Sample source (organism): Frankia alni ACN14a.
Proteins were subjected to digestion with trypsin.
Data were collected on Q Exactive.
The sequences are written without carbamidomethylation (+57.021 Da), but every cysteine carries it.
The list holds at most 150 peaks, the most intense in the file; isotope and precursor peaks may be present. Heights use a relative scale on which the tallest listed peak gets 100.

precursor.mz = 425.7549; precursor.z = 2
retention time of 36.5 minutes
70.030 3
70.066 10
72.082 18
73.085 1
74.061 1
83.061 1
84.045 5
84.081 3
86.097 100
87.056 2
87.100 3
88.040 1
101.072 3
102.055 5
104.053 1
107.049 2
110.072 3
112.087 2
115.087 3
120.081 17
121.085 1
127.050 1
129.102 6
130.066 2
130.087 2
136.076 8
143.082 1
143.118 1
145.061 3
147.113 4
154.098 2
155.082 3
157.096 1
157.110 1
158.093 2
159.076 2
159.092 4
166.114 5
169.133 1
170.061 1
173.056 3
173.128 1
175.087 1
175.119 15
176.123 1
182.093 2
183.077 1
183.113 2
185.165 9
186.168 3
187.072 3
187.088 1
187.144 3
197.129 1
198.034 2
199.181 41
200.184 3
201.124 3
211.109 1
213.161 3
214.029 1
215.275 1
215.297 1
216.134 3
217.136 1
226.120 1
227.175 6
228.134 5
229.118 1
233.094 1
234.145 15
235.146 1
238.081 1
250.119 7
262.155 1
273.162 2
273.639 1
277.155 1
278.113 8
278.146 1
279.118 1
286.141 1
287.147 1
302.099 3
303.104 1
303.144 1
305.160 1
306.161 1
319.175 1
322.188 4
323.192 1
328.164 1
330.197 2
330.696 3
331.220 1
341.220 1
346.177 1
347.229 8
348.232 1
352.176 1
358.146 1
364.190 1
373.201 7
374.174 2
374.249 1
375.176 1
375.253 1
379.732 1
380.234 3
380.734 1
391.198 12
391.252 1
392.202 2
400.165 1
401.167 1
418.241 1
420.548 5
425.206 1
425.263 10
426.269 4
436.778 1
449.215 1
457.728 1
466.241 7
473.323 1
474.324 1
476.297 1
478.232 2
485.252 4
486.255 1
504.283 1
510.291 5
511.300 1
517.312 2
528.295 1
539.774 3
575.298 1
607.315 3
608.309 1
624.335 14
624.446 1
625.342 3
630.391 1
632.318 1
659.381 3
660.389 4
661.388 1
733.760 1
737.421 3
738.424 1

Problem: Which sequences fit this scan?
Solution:
* LLNYLSK - 99%

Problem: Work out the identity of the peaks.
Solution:
imm. K-NH3 84.081
imm. L/I 86.097
imm. N 87.056
imm. L/I 13C 87.100
y_1-H2O 129.102
y_1-NH3 130.087
imm. Y 136.076
y_1 147.113
internal-LS-CO 173.128
internal-LS-H2O 183.113
a_2 199.181
a_2 13C 200.184
internal-LS 201.124
y_2-H2O 216.134
b_2 227.175
internal-LN 228.134
y_2 234.145
y_2 13C 235.146
internal-NY-CO 250.119
internal-YL 277.155
internal-NY 278.113
internal-NY 13C 279.118
b_3 341.220
internal-YLS-H2O 346.177
y_3 347.229
y_3 13C 348.232
internal-YLS 364.190
internal-LNY 391.198
internal-LNY 13C 392.202
internal-NYLS 478.232
b_4 504.283
y_4 510.291
y_5-NH3 607.315
y_5 624.335
y_5 13C 625.342
y_6 737.421
y_6 13C 738.424